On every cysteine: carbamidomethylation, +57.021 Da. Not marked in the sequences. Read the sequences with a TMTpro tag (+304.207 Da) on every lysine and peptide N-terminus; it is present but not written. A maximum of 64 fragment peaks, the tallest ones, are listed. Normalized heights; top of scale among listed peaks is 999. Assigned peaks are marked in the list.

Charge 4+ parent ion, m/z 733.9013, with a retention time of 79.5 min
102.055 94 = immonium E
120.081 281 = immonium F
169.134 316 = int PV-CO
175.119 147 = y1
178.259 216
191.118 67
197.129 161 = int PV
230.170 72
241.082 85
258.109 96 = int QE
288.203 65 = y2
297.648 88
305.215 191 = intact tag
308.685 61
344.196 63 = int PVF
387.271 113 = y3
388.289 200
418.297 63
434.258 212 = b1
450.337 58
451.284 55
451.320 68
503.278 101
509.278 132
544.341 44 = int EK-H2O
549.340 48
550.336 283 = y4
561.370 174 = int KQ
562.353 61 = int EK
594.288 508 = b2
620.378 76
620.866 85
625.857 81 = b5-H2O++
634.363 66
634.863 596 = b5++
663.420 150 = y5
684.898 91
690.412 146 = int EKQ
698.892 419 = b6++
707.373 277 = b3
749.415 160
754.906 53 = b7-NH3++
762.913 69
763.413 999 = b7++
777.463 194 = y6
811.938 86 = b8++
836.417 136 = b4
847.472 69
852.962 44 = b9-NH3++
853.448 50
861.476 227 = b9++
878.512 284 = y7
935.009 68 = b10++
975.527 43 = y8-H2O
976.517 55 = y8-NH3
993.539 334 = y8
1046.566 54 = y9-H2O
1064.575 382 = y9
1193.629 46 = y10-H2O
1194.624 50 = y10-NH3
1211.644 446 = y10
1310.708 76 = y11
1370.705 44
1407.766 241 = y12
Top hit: ECLEKQEPVFADTNLYVLR (0.99)
Modifications: only the fixed ones
Formula: C119[13C]14H212N28[15N]4O39S
Share of listed intensity explained: 80%
Backbone bonds with an ion: 18 of 18
Protein match: Histone-lysine N-methyltransferase Smyd1 (Smyd1, P97443)
Residues: 334-352

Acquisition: The sample material stems from Mus musculus. Recorded for this sample: material: heart. Digestion protease: trypsin. Measured on Orbitrap Fusion Lumos (HCD).